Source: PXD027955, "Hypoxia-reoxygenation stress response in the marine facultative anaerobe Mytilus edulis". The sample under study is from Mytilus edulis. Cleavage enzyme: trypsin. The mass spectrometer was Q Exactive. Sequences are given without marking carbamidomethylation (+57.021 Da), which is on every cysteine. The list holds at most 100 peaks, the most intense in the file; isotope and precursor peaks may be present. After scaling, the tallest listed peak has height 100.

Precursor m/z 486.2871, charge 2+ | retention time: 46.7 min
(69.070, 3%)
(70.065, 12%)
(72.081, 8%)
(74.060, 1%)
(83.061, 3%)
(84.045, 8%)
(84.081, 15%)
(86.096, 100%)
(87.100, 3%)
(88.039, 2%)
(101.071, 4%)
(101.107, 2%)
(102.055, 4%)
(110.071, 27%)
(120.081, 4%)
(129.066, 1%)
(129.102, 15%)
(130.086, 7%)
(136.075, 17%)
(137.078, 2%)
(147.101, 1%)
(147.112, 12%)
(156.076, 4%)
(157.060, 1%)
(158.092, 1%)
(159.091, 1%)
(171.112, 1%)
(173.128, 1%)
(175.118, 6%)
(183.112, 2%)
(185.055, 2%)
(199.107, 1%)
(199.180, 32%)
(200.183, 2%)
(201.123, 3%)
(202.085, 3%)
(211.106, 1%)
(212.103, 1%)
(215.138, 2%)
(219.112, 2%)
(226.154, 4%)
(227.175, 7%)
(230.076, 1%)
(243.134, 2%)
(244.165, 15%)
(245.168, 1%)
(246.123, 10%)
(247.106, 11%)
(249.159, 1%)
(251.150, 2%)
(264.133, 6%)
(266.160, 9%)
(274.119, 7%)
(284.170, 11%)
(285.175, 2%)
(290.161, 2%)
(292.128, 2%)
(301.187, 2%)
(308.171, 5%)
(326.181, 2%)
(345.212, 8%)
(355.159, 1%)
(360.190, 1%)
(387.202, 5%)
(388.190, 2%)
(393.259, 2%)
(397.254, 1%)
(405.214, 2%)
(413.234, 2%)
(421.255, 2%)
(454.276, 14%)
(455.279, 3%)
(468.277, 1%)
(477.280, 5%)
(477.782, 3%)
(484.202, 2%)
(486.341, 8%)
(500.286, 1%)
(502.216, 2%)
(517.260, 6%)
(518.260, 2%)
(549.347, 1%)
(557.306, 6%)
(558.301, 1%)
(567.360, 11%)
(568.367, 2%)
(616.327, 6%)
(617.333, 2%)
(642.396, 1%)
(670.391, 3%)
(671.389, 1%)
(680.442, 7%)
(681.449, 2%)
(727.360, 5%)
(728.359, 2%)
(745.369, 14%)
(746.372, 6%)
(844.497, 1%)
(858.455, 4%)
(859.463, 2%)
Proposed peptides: {"QYLIGLHK": 0.99}
Formula: C46H74N12O11 | Precursor mass error: -0.4 ppm | Backbone bonds with an ion: 6 of 7 | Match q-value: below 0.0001 | Protein's organism: Mytilus edulis | Measured neutral mass: 970.560 Da
Peak annotations: 147.11 is y1 +K; 284.17 is y2 +H; 397.25 is y3 +L; 454.28 is y4 +G; 567.36 is y5 +I; 680.44 is y6 +L; 292.13 is b2 +QY; 405.21 is b3 +L; 413.23 is b7++; 129.10 is y1-H2O; 130.09 is y1-NH3; 266.16 is y2-H2O; 274.12 is b2-H2O; 387.20 is b3-H2O; 388.19 is b3-NH3; 500.29 is b4-H2O; 557.31 is b5-H2O; 670.39 is b6-H2O; 101.07 is a1; 264.13 is a2; 477.28 is p-H2O++; 171.11 is internal IG; 251.15 is internal LH; 308.17 is internal GLH; 421.26 is internal IGLH; 84.05 is immonium Q-NH3; 84.08 is immonium K-NH3; 86.10 is immonium L/I; 101.11 is immonium K; 110.07 is immonium H; 136.08 is immonium Y; 87.10 is immonium L/I 13C; 137.08 is immonium Y 13C; 285.18 is y2 13C; 455.28 is y4 13C; 477.78 is p-H2O++ 13C; 568.37 is y5 13C; 671.39 is b6-H2O 13C; 681.45 is y6 13C
Likely co-fragmented peptide: IIEVGDTPK, 2+, precursor 486.27. Ions: 227.18 is b2; 244.17 is y2; 345.21 is y3; 517.26 is y5; 616.33 is y6; 745.37 is y7; 858.46 is y8